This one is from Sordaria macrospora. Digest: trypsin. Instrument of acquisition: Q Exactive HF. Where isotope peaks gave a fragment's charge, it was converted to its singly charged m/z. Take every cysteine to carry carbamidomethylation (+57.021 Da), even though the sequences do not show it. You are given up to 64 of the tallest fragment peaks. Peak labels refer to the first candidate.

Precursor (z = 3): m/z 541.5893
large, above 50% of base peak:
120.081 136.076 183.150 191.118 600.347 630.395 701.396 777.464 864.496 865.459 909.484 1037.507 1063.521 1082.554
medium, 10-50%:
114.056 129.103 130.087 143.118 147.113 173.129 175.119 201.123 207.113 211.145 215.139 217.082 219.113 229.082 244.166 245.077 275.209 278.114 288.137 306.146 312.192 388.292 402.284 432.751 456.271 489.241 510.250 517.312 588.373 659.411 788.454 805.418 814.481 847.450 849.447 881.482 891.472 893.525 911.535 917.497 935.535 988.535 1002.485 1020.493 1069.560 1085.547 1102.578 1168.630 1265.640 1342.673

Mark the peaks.
y1 (147.113), y2 (275.209), y3 (388.292), y5 (588.373), y6 (659.411), y7 (788.454), y8 (917.497), y9 (988.535), y10 (1102.578), y11 (1265.640), b1 (114.056), b2 (229.082), y1-H2O (129.103), y1-NH3 (130.087), y10-NH3 (1085.547), Y immonium (136.076)

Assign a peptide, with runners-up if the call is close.
[Acetyl]-ADEYNAEEAAELKK (confidence 99%)

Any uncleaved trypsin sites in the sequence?
1 in total, after K13.

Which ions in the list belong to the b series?
b1 and b2.